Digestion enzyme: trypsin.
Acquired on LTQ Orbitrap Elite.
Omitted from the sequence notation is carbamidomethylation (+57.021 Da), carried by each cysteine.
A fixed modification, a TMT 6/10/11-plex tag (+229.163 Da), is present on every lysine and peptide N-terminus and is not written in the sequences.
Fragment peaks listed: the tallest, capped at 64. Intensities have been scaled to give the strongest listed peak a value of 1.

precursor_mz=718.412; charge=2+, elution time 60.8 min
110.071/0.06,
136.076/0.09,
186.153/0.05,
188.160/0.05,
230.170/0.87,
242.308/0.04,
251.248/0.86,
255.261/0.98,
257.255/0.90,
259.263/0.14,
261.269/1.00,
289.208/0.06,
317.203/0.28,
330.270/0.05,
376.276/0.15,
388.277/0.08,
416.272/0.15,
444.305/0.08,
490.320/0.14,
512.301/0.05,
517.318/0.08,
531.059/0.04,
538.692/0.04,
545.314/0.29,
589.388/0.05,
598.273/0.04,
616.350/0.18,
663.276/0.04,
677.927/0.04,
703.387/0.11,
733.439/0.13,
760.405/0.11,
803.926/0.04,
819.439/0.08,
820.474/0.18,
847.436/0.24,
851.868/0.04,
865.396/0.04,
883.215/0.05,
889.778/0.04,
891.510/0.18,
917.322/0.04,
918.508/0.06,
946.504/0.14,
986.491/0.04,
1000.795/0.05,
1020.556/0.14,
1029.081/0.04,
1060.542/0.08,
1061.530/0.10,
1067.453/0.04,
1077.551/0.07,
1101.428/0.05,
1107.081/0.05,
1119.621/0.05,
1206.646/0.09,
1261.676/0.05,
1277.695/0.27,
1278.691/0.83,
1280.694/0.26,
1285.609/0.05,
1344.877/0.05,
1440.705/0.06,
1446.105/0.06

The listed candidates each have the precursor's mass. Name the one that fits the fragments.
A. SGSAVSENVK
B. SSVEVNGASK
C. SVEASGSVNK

C, SVEASGSVNK.

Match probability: 0.99
Peaks accounted for:
whole tag	230.170
a_1+	289.208
b_1+	317.203
y_1+	376.276
a_2+	388.277
b_2+	416.272
y_2+	490.320
a_3+	517.318
b_3+	545.314
y_3+	589.388
b_4+	616.350
b_5+	703.387
y_5+	733.439
b_6+	760.405
a_7+	819.439
y_6+	820.474
b_7+	847.436
y_7+	891.510
a_8+	918.508
b_8+	946.504
y_8+	1020.556
b_9+	1060.542
y_9+	1119.621